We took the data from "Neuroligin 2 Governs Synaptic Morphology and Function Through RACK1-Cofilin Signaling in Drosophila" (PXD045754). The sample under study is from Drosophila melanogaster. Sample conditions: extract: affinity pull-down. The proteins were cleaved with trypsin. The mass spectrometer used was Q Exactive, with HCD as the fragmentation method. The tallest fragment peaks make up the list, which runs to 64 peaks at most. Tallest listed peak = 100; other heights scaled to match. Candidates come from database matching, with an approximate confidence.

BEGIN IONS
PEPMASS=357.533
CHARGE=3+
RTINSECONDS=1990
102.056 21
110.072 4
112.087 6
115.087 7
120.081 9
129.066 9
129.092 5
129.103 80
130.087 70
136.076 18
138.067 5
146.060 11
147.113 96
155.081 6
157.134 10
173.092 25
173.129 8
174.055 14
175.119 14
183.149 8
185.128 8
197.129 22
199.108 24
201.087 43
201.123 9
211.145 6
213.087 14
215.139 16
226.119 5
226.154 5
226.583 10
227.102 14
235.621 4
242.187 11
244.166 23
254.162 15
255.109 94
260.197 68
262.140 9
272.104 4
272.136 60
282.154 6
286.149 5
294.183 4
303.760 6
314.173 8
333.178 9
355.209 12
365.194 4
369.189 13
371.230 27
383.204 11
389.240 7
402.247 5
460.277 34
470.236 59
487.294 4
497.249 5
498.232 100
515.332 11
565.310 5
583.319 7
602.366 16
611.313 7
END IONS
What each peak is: y1 +K at 147.113; y2 +L at 260.197; y3 +E at 389.240; y4 +A at 460.277; b2 +DR at 272.136; b3 +P at 369.189; b4 +E at 498.232; b5 +I at 611.313; y1-H2O at 129.103; y1-NH3 at 130.087; y2-H2O at 242.187; y3-H2O at 371.230; b2-NH3 at 255.109; a4 at 470.236; a5 at 583.319; internal IA-CO at 157.134; internal AE-CO at 173.092; internal IA at 185.128; internal PE-CO at 199.108; internal AE at 201.087; internal PE at 227.102; internal RP at 254.162; internal EIA at 314.173; internal RPE-H2O at 365.194; internal RPE at 383.204; immonium E at 102.056; immonium R-NH3 at 112.087
Rank 1: DRPEIAELK
Estimated confidence: 99%
Modified residues: none | Calculated monoisotopic mass: 1069.5768 Da | Bonds covered: 7 of 8 | Residues the ladder does not order: D1-R2